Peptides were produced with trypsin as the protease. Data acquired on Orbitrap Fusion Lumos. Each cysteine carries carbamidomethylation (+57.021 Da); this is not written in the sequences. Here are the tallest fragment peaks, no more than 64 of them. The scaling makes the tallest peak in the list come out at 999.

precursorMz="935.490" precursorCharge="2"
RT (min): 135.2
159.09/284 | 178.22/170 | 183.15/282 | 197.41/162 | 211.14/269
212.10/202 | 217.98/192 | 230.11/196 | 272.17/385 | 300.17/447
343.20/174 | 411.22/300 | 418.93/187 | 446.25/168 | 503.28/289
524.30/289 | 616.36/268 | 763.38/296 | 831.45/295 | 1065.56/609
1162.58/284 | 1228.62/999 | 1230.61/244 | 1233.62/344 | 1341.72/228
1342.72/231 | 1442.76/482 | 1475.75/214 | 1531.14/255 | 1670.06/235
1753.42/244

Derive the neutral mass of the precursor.
With 1.00728 as the proton mass, (m/z − 1.00728) × 2 = 1868.965 Da.

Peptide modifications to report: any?
Negative.

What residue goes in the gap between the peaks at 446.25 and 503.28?
The spacing comes out at 57.03. That corresponds to glycine (G), residue mass 57.02.

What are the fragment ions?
{"y4": 446.25, "y5 +G": 503.28, "y6 +L": 616.36, "y8 +SQ": 831.45, "y10 +SF": 1065.56, "y11 +Y": 1228.62, "y12 +L": 1341.72, "y13 +T": 1442.76, "b2 +LW": 300.17, "a2": 272.17, "int. QT-H2O": 212.10, "int. QT": 230.11, "imm. W": 159.09, "y12 iso1": 1342.72}

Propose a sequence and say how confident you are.
  LWQTLYSFSQLGGLEK (99%)

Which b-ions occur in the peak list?
b2.

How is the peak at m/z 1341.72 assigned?
The ion y12 accounts for m/z 1341.72: the last 12 residues (LYSFSQLGGLEK), charge 1+.

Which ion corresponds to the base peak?
The peak at m/z 1228.62 is y11: the last 11 residues (YSFSQLGGLEK), charge 1+.

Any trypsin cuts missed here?
No missed sites.